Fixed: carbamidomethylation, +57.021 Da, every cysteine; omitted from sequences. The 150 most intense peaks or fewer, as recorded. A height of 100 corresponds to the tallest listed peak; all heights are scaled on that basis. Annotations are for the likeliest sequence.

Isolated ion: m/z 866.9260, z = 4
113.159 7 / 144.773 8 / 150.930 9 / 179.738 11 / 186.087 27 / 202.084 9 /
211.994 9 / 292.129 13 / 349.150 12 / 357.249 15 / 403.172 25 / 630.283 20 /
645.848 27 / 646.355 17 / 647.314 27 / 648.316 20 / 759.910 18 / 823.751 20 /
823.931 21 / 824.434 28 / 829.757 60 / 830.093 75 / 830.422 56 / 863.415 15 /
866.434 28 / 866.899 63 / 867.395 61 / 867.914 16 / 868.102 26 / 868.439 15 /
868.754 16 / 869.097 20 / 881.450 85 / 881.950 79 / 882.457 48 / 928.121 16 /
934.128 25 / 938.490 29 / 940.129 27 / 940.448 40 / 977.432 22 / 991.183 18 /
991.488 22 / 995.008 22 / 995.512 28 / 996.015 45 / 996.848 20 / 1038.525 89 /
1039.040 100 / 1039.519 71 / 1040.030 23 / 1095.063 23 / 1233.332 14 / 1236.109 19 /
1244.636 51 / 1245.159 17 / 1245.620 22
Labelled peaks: 186.087 b2, 292.129 int(QY), 349.150 b3, 357.249 y3, 630.283 b6-NH3, 645.848 y11++, 646.355 y11++ 13C, 647.314 b6, 648.316 b6 13C, 759.910 y13++, 823.931 y14++, 824.434 y14++ 13C, 829.757 y22+++, 830.093 y22+++ 13C, 830.422 y22+++ 13C2, 881.450 y15++, 881.950 y15++ 13C, 882.457 y15++ 13C2, 977.432 b9, 995.008 y17++, 995.512 y17++ 13C, 996.015 y17++ 13C2, 1038.525 y18++, 1095.063 y19++
Sequences that fit:
1) GQYQGLSQDPNSLSNLDQDLPNNMIHQVPIK picked at isotope +1 - 0.85
Modifications: none
Elemental formula: C148H235N43O51S
Calculated monoisotopic mass: 3462.6838 Da
Protein match: UDP-glucose:glycoprotein glucosyltransferase 1 (UGGT1, Q9NYU2)
Residues: 1436-1466
Precursor neutral mass: 3463.675 Da (M+1 peak)

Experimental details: The biological source of the sample is Homo sapiens. Enzymatic digestion was performed using trypsin. Fragmented using HCD.